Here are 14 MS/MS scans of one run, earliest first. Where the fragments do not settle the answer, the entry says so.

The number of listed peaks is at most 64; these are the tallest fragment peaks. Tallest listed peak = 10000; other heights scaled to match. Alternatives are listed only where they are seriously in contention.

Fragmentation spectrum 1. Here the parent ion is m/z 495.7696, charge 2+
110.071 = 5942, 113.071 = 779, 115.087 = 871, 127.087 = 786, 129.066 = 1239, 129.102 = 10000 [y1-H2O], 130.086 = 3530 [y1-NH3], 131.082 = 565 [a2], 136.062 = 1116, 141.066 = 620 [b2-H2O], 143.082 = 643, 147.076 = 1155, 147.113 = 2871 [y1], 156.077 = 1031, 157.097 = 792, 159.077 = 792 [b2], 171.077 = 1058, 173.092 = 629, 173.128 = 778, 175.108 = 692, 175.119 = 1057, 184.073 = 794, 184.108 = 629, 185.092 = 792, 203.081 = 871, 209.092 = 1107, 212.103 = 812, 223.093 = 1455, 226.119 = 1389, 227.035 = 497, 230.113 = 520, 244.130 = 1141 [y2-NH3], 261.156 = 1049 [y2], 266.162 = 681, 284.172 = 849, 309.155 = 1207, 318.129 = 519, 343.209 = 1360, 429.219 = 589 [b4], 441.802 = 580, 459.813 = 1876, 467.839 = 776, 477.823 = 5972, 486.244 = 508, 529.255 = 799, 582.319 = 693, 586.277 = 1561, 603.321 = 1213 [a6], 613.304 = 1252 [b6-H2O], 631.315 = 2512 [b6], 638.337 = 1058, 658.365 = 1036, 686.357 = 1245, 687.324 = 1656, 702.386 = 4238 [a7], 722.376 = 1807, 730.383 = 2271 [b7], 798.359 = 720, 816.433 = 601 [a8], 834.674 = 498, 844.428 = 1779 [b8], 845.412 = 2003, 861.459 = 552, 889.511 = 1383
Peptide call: GTNRTTVNK, probability 95%
Precursor mass error: -0.8 ppm; Share of listed intensity explained: 38%; Protein match: U3 small nucleolar RNA-associated protein NOL7 (NOL7, Q9UMY1); Position in protein: 202-210; Taxon: Homo sapiens; Observed mass: 989.525 Da; Order not shown by the fragments: G1-T2, N3-R4

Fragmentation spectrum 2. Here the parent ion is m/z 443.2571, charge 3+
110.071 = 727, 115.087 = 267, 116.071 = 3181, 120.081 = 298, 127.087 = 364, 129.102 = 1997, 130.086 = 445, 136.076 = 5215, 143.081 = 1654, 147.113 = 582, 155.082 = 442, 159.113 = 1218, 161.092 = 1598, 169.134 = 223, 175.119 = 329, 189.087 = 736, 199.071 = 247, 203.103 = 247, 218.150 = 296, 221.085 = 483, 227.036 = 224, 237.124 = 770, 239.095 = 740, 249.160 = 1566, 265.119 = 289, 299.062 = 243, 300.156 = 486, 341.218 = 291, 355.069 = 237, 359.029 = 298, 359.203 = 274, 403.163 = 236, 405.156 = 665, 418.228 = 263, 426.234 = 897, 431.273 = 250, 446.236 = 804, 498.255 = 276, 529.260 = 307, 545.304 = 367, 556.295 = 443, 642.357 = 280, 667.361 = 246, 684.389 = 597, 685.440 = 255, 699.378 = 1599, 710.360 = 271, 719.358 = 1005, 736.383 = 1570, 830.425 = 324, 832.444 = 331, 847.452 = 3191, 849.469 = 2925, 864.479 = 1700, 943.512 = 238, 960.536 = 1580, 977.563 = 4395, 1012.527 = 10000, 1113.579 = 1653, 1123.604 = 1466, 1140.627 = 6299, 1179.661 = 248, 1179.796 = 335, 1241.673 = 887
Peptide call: none found
Observed mass: 1326.749 Da

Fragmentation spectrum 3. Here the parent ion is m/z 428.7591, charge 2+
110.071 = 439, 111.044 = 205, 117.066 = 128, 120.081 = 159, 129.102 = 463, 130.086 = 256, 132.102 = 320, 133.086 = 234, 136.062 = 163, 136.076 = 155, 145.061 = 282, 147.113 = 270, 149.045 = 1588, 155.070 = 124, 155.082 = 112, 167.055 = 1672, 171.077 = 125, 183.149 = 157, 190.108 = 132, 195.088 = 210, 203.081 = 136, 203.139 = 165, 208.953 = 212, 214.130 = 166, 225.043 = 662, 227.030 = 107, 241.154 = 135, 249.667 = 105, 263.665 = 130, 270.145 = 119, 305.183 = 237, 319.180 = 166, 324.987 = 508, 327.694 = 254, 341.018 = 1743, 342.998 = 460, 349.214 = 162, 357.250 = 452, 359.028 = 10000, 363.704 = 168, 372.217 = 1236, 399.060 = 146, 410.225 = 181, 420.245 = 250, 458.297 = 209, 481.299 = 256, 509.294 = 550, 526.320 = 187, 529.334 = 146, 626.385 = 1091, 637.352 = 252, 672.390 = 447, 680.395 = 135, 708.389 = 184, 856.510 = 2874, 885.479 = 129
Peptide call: unknown
Observed mass: 855.504 Da

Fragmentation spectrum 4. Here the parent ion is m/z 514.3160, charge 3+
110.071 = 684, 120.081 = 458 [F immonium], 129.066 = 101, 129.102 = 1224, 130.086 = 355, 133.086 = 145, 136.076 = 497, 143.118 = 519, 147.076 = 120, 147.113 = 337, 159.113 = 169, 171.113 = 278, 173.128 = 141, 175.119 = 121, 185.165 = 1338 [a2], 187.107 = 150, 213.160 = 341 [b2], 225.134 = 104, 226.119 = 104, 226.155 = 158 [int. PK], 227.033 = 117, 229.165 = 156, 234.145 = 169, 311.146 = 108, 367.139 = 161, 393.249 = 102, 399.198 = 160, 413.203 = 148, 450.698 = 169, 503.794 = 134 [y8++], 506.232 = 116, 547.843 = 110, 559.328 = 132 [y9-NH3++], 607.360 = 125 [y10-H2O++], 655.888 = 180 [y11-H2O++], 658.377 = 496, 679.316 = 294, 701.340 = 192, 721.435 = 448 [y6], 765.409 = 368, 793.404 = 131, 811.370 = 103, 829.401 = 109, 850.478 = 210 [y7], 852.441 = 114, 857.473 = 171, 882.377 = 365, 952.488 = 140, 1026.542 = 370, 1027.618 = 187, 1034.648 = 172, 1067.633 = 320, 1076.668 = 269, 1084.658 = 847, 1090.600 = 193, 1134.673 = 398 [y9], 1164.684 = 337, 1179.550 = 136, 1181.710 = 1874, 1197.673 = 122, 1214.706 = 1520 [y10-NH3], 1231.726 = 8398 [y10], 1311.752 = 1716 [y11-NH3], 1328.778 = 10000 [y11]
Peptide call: VLPPKREIAKRSF, probability 95%
Precursor mass error: +0.8 ppm; Share of listed intensity explained: 65%; Protein match: Protein PRRC2C (PRRC2C, Q9Y520); Position in protein: 1531-1543; Taxon: Homo sapiens; Observed mass: 1539.926 Da; Order not shown by the fragments: V1-L2, I8-F13

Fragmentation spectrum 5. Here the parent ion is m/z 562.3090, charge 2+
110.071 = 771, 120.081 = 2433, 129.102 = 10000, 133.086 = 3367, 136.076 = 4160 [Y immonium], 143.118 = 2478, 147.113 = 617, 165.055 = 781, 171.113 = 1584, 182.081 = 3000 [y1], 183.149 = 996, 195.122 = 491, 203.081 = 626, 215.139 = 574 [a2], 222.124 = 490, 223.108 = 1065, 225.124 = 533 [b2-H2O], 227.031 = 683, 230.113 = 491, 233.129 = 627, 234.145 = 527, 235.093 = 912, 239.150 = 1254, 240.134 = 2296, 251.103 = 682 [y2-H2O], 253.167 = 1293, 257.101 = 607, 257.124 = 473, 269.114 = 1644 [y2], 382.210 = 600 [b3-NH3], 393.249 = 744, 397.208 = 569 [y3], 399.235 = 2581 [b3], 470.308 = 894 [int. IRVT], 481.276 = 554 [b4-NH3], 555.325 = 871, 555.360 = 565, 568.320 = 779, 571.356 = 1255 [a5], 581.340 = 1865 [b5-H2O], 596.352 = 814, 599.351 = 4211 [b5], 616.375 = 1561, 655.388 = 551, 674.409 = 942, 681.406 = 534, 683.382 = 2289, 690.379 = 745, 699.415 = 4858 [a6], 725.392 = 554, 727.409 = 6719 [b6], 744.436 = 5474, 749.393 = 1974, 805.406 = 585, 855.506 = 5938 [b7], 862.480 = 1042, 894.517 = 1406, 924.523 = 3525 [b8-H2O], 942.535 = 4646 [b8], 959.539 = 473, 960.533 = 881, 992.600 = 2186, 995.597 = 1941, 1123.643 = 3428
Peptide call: [Acetyl]-SIRVTQKSY, probability 95%
Precursor mass error: +0.1 ppm; Share of listed intensity explained: 43%; Protein match: Keratin, type II cytoskeletal 8 (KRT8, P05787); Position in protein: 2-10; Taxon: Homo sapiens; Observed mass: 1122.603 Da; Order not shown by the fragments: S1-R3, V4-T5

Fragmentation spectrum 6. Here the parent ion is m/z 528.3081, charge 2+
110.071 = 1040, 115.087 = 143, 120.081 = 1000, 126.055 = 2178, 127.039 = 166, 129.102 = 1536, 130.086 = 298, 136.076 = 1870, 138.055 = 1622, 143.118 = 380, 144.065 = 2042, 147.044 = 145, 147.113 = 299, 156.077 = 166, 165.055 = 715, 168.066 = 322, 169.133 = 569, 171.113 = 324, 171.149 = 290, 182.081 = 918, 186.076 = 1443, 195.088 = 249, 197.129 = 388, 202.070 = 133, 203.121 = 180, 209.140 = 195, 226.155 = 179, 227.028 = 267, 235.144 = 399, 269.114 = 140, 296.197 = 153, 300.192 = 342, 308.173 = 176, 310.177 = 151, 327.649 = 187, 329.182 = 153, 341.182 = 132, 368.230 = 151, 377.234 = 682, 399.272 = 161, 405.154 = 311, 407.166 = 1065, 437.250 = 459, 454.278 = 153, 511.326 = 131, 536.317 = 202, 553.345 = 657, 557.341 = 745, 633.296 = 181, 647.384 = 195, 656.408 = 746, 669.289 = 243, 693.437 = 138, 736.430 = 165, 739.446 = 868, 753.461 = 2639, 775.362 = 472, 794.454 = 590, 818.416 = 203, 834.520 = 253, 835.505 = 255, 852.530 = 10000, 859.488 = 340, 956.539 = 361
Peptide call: no confident match
Observed mass: 1054.602 Da

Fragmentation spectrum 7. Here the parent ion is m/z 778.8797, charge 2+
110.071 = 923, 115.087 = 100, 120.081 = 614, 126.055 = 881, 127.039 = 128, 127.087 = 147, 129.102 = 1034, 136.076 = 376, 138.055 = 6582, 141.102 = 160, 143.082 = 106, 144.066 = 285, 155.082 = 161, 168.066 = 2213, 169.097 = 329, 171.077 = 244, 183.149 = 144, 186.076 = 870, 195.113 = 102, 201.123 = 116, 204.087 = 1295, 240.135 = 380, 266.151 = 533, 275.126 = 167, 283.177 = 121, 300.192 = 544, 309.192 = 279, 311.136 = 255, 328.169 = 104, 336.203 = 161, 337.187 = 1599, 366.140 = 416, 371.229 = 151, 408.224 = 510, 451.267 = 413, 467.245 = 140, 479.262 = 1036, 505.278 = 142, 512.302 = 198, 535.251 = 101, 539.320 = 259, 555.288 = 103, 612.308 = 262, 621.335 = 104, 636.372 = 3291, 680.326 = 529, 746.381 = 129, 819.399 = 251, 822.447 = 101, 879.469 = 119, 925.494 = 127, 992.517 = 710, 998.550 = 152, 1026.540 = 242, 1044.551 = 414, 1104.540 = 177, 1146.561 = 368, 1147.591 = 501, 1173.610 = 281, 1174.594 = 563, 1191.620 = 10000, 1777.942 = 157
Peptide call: not identified
Observed mass: 1555.745 Da

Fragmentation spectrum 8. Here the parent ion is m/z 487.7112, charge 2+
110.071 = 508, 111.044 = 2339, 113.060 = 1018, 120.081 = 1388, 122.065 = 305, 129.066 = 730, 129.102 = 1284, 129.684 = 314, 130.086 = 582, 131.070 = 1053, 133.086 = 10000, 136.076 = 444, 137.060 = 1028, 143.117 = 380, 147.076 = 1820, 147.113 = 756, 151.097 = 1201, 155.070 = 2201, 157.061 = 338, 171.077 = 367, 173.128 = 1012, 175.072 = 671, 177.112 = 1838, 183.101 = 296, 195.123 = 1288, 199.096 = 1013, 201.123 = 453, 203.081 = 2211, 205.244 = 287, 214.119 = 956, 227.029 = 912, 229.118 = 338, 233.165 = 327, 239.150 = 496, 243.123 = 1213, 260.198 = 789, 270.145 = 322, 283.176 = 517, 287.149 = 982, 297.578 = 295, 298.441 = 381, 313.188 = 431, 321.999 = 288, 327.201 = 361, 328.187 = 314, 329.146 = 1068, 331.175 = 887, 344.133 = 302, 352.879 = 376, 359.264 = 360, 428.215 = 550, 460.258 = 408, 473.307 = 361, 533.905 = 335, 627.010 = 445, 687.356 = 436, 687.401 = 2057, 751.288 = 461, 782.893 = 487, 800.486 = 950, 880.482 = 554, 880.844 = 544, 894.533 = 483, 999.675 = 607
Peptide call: not identified
Observed mass: 973.408 Da

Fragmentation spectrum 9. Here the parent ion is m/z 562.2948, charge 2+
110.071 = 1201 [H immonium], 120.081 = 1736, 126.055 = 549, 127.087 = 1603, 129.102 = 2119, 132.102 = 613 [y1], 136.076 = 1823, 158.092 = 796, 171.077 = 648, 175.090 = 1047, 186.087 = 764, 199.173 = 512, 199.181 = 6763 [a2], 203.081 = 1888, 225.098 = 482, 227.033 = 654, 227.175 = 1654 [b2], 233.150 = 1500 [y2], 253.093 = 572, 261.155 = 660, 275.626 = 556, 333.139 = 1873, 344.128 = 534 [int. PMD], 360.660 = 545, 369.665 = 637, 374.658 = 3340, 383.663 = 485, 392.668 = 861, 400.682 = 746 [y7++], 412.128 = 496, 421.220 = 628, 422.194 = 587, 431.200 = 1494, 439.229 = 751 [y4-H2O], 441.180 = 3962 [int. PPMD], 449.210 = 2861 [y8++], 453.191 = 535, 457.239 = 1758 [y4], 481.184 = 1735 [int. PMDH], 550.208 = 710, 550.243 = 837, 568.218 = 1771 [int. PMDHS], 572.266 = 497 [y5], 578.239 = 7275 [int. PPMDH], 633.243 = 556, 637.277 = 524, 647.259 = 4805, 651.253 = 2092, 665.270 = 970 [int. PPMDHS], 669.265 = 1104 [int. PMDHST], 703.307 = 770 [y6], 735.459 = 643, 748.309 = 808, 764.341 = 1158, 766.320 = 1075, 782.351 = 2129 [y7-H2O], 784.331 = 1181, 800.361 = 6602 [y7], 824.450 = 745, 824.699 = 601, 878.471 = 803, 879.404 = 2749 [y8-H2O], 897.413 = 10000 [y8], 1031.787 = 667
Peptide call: ILPPMDHSTI, probability 99%
Precursor mass error: +0.6 ppm; Share of listed intensity explained: 56%; Protein match: Calponin-2 (CNN2, Q99439); Position in protein: 197-206; Taxon: Homo sapiens; Observed mass: 1122.575 Da; Order not shown by the fragments: H7-S8

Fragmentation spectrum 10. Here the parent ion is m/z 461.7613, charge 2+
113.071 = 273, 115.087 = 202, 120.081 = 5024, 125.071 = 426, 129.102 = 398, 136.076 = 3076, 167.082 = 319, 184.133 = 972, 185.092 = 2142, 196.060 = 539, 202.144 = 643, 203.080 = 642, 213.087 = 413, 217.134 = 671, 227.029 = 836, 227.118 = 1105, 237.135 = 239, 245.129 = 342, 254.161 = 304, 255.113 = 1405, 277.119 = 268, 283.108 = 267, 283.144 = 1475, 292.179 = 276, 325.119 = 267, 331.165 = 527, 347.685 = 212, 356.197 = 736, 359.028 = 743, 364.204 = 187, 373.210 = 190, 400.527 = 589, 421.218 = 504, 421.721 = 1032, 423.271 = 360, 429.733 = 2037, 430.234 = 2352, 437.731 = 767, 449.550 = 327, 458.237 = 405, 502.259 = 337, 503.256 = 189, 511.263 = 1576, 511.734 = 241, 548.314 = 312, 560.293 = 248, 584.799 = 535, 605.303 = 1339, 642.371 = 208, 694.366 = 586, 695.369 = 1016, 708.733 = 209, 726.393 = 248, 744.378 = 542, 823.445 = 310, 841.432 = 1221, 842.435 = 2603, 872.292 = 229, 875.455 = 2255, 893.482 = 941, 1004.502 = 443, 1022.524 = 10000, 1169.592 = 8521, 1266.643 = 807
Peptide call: unassigned
Observed mass: 921.508 Da

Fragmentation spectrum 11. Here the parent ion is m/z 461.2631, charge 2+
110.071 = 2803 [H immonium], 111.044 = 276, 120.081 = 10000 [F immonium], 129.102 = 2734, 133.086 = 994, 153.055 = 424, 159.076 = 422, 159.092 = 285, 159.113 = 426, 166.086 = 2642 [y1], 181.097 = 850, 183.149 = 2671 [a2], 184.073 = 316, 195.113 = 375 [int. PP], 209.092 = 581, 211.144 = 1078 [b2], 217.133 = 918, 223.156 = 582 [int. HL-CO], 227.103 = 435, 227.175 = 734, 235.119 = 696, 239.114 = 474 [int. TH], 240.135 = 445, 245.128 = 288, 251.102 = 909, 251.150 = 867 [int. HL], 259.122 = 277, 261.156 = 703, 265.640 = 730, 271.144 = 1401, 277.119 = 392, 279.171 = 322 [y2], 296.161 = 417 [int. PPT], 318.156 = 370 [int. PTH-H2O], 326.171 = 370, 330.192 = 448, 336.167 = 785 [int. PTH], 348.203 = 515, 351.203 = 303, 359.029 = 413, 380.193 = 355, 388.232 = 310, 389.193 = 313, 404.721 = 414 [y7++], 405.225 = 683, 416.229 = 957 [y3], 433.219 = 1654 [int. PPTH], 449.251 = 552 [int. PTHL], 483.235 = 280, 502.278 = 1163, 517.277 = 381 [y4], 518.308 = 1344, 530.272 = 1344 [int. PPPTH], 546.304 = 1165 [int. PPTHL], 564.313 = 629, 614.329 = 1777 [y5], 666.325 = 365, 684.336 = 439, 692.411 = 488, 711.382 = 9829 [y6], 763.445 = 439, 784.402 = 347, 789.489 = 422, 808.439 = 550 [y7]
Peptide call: LPPPTHLF, probability 99%
Precursor mass error: -0.4 ppm; Share of listed intensity explained: 63%; Protein match: AP-5 complex subunit beta-1 (AP5B1, Q2VPB7); Position in protein: 360-367; Taxon: Homo sapiens; Observed mass: 920.512 Da; Order not shown by the fragments: none

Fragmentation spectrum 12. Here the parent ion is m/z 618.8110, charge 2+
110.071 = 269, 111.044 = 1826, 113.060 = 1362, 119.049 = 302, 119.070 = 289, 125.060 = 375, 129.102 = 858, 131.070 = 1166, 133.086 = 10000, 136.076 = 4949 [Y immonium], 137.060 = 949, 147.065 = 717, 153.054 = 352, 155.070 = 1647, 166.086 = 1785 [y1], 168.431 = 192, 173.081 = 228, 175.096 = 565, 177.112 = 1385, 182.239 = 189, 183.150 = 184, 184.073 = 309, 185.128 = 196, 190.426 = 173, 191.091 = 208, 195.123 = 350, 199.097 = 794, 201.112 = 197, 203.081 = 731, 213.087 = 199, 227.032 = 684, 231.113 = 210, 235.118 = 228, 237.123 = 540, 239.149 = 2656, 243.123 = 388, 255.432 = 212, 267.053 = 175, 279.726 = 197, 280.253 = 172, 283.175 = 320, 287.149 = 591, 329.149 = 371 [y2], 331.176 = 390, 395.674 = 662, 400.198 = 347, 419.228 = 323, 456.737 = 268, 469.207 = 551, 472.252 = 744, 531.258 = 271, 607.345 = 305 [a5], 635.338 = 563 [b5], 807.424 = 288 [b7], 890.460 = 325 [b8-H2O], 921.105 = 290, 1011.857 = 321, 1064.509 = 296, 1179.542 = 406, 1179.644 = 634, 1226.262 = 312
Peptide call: KYTEITATYF, probability 80%
Observed mass: 1235.607 Da

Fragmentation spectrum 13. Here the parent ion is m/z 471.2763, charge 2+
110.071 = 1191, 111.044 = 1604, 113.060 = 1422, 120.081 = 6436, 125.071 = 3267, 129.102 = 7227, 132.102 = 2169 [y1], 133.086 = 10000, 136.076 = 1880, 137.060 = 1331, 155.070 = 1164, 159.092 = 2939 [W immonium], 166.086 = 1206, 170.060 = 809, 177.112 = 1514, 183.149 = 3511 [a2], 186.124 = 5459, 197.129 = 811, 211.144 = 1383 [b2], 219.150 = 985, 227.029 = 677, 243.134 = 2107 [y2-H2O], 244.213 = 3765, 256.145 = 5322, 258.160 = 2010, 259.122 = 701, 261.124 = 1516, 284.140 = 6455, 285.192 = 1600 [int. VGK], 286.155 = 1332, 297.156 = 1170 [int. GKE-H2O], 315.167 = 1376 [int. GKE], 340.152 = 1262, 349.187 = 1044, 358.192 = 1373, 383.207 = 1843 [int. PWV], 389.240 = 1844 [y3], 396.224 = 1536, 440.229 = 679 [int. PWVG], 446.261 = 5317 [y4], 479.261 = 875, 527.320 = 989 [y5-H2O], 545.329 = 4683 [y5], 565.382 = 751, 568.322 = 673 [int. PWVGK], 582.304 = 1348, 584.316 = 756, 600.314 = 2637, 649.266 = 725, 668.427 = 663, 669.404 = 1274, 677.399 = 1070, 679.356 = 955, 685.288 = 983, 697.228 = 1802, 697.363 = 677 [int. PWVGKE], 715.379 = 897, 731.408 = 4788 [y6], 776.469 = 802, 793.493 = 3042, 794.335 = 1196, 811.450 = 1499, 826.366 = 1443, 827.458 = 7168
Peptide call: LPWVGKEL, probability 95%
Precursor mass error: -0.2 ppm; Share of listed intensity explained: 27%; Protein match: Nuclear cap-binding protein subunit 1 (NCBP1, Q09161); Position in protein: 177-184; Taxon: Homo sapiens; Observed mass: 940.538 Da; Order not shown by the fragments: L1-P2, K6-E7

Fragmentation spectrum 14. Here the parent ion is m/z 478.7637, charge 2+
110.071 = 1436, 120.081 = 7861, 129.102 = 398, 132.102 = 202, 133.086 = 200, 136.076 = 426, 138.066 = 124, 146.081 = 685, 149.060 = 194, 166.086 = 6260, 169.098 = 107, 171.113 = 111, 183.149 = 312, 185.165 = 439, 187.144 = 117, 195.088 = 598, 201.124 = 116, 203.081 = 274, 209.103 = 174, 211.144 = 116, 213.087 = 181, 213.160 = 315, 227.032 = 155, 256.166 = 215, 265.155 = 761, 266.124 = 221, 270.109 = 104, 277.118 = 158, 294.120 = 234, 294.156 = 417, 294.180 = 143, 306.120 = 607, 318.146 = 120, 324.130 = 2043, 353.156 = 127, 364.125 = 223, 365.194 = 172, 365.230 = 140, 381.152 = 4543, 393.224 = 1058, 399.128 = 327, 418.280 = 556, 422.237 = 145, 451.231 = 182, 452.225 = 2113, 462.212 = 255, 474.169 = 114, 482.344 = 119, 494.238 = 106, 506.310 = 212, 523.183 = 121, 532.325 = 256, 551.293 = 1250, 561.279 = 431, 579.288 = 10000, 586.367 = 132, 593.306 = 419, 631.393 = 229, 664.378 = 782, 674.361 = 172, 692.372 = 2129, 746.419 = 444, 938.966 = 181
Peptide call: none found
Observed mass: 955.513 Da

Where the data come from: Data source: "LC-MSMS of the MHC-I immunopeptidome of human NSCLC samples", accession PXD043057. The biological material was derived from Homo sapiens. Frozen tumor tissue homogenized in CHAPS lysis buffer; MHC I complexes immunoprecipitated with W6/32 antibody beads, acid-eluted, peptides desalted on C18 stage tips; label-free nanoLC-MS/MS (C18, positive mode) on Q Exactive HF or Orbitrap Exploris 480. The sample: material: lung tumor tissue; clinical group: non-small cell lung carcinoma; extract: MHC class I immunoprecipitation (W6/32), eluted peptides. No protease step here; the peptides were measured undigested.